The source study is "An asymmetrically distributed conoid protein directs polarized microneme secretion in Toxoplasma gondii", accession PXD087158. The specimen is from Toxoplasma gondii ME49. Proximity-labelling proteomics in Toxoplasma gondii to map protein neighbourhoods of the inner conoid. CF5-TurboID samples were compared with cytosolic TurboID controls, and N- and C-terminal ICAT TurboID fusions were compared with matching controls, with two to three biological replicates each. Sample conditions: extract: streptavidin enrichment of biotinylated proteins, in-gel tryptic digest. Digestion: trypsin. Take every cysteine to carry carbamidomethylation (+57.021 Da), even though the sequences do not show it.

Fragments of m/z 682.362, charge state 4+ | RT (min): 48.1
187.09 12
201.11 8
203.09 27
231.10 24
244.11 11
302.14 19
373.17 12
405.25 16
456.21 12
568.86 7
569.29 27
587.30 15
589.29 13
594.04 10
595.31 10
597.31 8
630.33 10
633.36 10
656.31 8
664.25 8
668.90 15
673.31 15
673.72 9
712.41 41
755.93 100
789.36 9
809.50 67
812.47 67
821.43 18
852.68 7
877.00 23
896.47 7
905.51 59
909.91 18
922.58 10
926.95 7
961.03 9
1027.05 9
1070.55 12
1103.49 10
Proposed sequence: TEAATLSDQGELSSAETLLPPSKRPK
Reliability: 99%
Could also be: -
PTMs: none; Chemical formula: C116H196N32O43; Theoretical neutral mass: 2725.4134 Da; Intensity explained: 70%; Cleavages seen: 14 of 25; Source protein: AP2 domain transcription factor AP2XI-2 (AP2XI2, A0A125YJB8); Species: Toxoplasma gondii; Observed mass: 2725.419 Da; Stretches of unproven order: T1-E2, T5-L6, A15-E16, T17-L18, P20-K26
Marked peaks:
187.09 12 ?
201.11 8 ?
203.09 27 ?
231.10 24 b2
244.11 11 ?
302.14 19 ?
373.17 12 b4
405.25 16 y7^2+
456.21 12 b5-18
568.86 7 y10^2+
569.29 27 b6-18
587.30 15 b6
589.29 13 ?
594.04 10 ?
595.31 10 ?
597.31 8 ?
630.33 10 ?
633.36 10 ?
656.31 8 ?
664.25 8 ?
668.90 15 y12^2+
673.31 15 ?
673.72 9 ?
712.41 41 y13^2+
755.93 100 y14^2+
789.36 9 b8
809.50 67 y7
812.47 67 y15^2+
821.43 18 ?
852.68 7 ?
877.00 23 y16^2+
896.47 7 ?
905.51 59 y17^2+
909.91 18 ?
922.58 10 y8
926.95 7 ?
961.03 9 y18-17^2+
1027.05 9 y19^2+
1070.55 12 y20^2+
1103.49 10 b11